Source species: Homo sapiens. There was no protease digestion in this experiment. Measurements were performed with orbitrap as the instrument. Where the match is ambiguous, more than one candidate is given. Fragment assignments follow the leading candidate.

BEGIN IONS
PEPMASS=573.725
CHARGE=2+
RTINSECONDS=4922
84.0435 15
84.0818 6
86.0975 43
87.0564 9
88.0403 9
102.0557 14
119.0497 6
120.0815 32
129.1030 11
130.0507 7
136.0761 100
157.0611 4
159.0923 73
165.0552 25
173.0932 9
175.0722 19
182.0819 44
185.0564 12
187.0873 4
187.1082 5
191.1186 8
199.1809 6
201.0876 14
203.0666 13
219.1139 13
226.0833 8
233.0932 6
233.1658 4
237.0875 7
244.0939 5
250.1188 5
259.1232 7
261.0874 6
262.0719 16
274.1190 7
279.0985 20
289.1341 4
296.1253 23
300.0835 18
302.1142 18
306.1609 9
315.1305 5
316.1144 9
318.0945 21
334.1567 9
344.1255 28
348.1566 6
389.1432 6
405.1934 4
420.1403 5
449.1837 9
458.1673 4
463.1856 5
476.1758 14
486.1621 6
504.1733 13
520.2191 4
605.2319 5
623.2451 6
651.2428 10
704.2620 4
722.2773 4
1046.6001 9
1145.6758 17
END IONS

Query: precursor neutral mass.
1145.435 Da, the result of (m/z minus 1.00728) times 2.

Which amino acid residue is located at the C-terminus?
Tyrosine, written Y.

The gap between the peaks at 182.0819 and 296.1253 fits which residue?
The residue mass of asparagine (N) is 114.0429, which matches the gap of 114.0434.

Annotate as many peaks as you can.
y1 +Y at 182.0819, y2 +N at 296.1253, b2 +DS at 203.0666, b3 +D at 318.0945, b4 +W at 504.1733, b5 +F at 651.2428, b6 +A at 722.2773, y2-NH3 at 279.0985, b2-H2O at 185.0564, b3-H2O at 300.0835, b4-H2O at 486.1621, a1 at 88.0403, a2 at 175.0722, a4 at 476.1758, a5 at 623.2451, int(AE-CO) at 173.0932, int(FA-CO) at 191.1186, int(AE) at 201.0876, int(FA) at 219.1139, int(EN-H2O) at 226.0833, int(EN) at 244.0939, int(DW-CO) at 274.1190, int(DW) at 302.1142, int(WF-CO) at 306.1609, int(AEN) at 315.1305, int(WF) at 334.1567, int(FAE) at 348.1566, int(WFA) at 405.1934, int(DWF) at 449.1837, int(DWFA) at 520.2191, E-H2O immonium at 84.0435, N immonium at 87.0564, E immonium at 102.0557, F immonium at 120.0815, Y immonium at 136.0761, W immonium at 159.0923

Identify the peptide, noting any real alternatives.
DSDWFAENY
P(correct): 99%

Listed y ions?
y1 and y2.